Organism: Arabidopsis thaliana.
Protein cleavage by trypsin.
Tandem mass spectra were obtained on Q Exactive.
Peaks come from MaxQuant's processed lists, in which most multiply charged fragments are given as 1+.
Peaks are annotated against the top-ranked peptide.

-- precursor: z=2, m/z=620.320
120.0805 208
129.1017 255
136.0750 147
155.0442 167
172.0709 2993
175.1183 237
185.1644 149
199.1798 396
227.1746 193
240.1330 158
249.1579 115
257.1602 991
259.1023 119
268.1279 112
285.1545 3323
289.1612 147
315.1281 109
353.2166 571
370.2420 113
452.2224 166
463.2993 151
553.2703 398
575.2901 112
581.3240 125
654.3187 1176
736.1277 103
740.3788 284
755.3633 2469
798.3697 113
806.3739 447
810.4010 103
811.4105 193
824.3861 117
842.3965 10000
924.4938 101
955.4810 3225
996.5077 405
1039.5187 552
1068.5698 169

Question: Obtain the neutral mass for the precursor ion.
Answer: The value is 1238.625 Da, the product of (m/z − 1.00728) and 2.

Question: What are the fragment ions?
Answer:
y1	175.1183
y3	289.1612
y4	452.2224
y5	553.2703
y6	654.3187
y7	755.3633
y8	842.3965
y9	955.4810
y10	1068.5698
b2	172.0709
b3	285.1545
y8-H2O	824.3861
b2-NH3	155.0442
b3-NH3	268.1279
a3	257.1602
LI-CO internal	199.1798
LI internal	227.1746
immonium Y	136.0750

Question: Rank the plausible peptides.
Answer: GNLISTTTYGGR (confidence 0.99)

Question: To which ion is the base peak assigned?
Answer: That peak, m/z 842.3965, is y8: the last 8 residues (STTTYGGR), charge 1+.

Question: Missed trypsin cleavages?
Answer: Count: 0.

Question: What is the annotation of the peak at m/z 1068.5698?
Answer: At m/z 1068.5698 the ion is y10, which denotes the last 10 residues (LISTTTYGGR), charge 1+.